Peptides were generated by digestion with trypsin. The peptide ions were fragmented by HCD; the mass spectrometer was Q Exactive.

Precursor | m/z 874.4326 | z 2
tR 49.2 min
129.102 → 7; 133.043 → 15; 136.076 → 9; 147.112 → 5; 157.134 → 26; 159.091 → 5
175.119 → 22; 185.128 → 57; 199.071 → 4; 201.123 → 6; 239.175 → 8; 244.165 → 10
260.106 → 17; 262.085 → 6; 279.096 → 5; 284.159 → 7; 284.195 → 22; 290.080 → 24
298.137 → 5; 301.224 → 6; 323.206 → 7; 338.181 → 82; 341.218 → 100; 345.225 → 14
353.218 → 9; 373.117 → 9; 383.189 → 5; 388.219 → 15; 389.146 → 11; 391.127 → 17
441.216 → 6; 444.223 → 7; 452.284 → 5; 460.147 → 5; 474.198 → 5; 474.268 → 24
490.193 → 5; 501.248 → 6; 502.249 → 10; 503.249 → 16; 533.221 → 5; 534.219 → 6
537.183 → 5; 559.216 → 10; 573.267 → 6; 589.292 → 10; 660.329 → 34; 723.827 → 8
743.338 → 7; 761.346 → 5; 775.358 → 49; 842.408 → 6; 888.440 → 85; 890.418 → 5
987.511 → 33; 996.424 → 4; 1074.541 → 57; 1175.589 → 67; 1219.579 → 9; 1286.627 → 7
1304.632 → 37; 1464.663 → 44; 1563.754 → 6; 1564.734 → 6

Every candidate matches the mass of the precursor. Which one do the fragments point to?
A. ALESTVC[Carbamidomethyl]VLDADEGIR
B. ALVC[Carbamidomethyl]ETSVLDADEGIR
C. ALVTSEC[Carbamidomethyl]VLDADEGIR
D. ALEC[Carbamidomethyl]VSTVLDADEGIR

Candidate B.

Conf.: very high
Ions assigned: 175.119 [y1], 345.225 [y3], 474.268 [y4], 589.292 [y5], 660.329 [y6], 775.358 [y7], 888.440 [y8], 987.511 [y9], 1074.541 [y10], 1175.589 [y11], 1304.632 [y12], 1464.663 [y13], 185.128 [b2], 284.195 [b3], 444.223 [b4], 573.267 [b5], 761.346 [b7], 1286.627 [y12-H2O], 723.827 [y13-H2O++], 743.338 [b7-H2O], 842.408 [b8-H2O], 157.134 [a2], 260.106 [internal-VC[Carbamidomethyl]], 262.085 [internal-C[Carbamidomethyl]E-CO], 290.080 [internal-C[Carbamidomethyl]E], 373.117 [internal-C[Carbamidomethyl]ET-H2O], 389.146 [internal-VC[Carbamidomethyl]E], 391.127 [internal-C[Carbamidomethyl]ET], 490.193 [internal-VC[Carbamidomethyl]ET], 133.043 [imm. C(cam)]